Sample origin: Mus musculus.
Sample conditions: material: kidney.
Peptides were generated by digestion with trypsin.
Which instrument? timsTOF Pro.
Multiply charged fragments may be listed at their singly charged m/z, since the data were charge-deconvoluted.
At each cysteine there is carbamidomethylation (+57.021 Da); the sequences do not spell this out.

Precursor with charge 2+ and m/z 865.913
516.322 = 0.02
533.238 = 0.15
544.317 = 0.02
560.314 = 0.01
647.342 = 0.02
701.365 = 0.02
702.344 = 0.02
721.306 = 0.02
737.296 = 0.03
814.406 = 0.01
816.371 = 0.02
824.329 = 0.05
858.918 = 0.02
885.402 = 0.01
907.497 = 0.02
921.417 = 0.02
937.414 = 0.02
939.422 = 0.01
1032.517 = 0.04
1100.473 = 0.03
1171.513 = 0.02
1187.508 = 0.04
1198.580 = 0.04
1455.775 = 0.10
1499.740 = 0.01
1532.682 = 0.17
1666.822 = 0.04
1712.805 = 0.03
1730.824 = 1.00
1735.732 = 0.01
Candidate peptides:
* VVMK(hib)SYLSGM(ox)PECK, 90%
Matched intensity: 79%; Cleavages seen: 8 of 13; Protein match: AP-2 complex subunit mu (Ap2m1, P84091); Location: 200-213; Organism: Mus musculus; Residues whose order the peaks leave open: M3-K4, G9-M10, P11-K14
Interpreted peaks:
a4+: 516.322
y4+: 533.238
b4+: 544.317
y6+: 737.296
y13++: 816.371
y7+: 824.329
b7+: 907.497
y8+: 937.414
y9+: 1100.473
y10+: 1187.508
b10+: 1198.580
y12+: 1532.682
precursor+: 1730.824